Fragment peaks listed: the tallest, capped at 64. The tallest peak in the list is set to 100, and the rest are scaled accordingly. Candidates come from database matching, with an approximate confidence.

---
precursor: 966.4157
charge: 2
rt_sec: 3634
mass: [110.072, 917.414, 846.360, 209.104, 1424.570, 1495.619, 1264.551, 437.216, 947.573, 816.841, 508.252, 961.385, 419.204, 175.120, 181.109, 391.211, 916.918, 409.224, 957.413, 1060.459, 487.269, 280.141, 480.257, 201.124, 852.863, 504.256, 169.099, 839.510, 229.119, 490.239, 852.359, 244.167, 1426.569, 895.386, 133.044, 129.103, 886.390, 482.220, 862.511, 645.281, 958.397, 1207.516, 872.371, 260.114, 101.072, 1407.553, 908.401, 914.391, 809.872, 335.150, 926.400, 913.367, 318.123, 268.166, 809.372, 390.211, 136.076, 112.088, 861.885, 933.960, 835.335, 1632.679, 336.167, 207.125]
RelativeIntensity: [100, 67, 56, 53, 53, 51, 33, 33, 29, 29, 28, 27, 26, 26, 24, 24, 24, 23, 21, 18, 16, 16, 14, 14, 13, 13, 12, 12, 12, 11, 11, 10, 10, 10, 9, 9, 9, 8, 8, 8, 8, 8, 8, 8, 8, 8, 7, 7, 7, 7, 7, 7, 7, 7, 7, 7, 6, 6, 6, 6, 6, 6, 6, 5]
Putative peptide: EVAHAC(cam)GFVDSNYFC(cam)R
Est. probability: 99%
Modified residues: carbamidomethylation on C6 and carbamidomethylation on C15
Calculated mass: 1930.8091 Da
Error: +4.0 ppm
Intensity explained: 68%
Bond coverage: 13 of 15
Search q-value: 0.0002
Neutral mass: 1930.817 Da
Residues the ladder does not order: E1-V2, S11-N12
Peaks accounted for:
110.07,imm H
112.09,imm R-NH3
133.04,imm C(cam)
136.08,imm Y
175.12,y1+
181.11,internal-AH-CO
201.12,a2+
209.10,internal-AH
229.12,b2+
280.14,internal-AHA
318.12,y2-NH3+
335.15,y2+
409.22,a4+
419.20,b4-H2O+
437.22,b4+
480.26,a5+
482.22,y3+
490.24,b5-H2O+
508.25,b5+
645.28,y4+
816.84,y13++
846.36,y6+
852.36,y14++
852.86,y14++ isotope
872.37,b8+
957.41,precursor-H2O++
961.39,y7+
1060.46,y8+
1207.52,y9+
1264.55,y10+
1407.55,y11-NH3+
1424.57,y11+
1495.62,y12+
1632.68,y13+

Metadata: Protease used: trypsin. Instrument: Q Exactive HF (fragmentation by HCD).